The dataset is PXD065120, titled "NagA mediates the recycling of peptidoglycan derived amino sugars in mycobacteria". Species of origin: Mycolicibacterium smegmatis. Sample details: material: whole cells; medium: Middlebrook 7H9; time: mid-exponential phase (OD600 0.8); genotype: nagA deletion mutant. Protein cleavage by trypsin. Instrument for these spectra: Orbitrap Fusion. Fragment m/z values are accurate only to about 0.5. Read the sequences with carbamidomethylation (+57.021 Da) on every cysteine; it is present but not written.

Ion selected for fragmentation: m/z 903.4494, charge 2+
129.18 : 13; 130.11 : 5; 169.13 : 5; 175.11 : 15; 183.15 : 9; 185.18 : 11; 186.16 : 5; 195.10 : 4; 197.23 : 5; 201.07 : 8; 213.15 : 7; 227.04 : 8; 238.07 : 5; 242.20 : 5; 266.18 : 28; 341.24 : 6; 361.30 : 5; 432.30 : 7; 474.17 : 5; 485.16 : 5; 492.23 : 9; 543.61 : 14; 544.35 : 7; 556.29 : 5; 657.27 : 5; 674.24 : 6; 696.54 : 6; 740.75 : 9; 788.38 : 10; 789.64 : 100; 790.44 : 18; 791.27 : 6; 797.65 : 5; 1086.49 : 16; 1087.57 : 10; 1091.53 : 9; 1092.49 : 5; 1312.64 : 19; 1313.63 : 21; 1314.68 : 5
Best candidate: DLPPAPEPLSDAEVAER, 0.90
PTMs: none | Formula: C78H124N20O29 | Monoisotopic mass: 1804.8843 Da | Explained intensity: 47% | Cleavages seen: 7 of 16 | From protein: ATP/GTP-binding integral membrane protein (MSMEG_2788, A0QW31) | Organism: Mycolicibacterium smegmatis | Stretches of unproven order: D1-L2, P4-A5, P6-E7, P8-D11, A12-E13, V14-E16
Assigned peaks: 175.11 y1; 201.07 a2; 474.17 y4; 543.61 y10(2+); 657.27 y6-NH3; 674.24 y6; 740.75 y14(2+); 789.64 y15(2+); 1086.49 y10; 1087.57 y10+i; 1312.64 y12